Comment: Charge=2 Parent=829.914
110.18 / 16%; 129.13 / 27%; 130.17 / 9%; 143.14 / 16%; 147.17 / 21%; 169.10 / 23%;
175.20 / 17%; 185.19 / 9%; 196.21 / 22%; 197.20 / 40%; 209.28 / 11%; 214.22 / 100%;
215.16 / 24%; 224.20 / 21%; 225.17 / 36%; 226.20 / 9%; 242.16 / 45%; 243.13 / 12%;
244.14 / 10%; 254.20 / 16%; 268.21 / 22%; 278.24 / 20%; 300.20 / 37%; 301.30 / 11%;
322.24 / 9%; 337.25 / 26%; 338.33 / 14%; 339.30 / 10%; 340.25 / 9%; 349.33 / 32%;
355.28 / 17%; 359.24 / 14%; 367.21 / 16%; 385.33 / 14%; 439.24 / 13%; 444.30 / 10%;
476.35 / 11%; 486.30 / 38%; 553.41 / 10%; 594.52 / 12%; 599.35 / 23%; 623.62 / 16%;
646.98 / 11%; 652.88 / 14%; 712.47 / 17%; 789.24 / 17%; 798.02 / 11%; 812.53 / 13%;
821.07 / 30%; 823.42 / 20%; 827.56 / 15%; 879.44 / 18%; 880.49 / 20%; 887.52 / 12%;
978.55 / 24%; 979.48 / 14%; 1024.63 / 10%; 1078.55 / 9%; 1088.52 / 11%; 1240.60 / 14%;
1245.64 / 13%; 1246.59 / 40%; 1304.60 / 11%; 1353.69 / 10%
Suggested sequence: QLLTDNM[Oxidation]DILHAMK
Reliability: 50%
Also possible: QILTDNM[Oxidation]DILHAMK (prob. 50%)
Observed mass: 1657.813 Da
Identified fragments (best match): 147.17 = y1, 278.24 = y2, 349.33 = y3, 486.30 = y4, 599.35 = y5, 712.47 = y6, 827.56 = y7, 1088.52 = y9, 1304.60 = y11, 652.88 = y11^2+, 242.16 = b2, 355.28 = b3, 129.13 = y1-18, 224.20 = b2-18, 225.17 = b2-17, 337.25 = b3-18, 439.24 = b4-17, 553.41 = b5-18, 214.22 = a2, 1353.69 = a12, 821.07 = prec-18^2+, 110.18 = imm(H)

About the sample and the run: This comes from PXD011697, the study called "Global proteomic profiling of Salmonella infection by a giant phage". Conditions of this sample: organism: Salmonella enterica serovar Typhimurium; material: cells; medium: M9CA medium with glucose. The proteins were cleaved with trypsin. The instrument was Orbitrap Fusion Lumos. Low-resolution MS/MS; allow 0.5 m/z on fragment masses.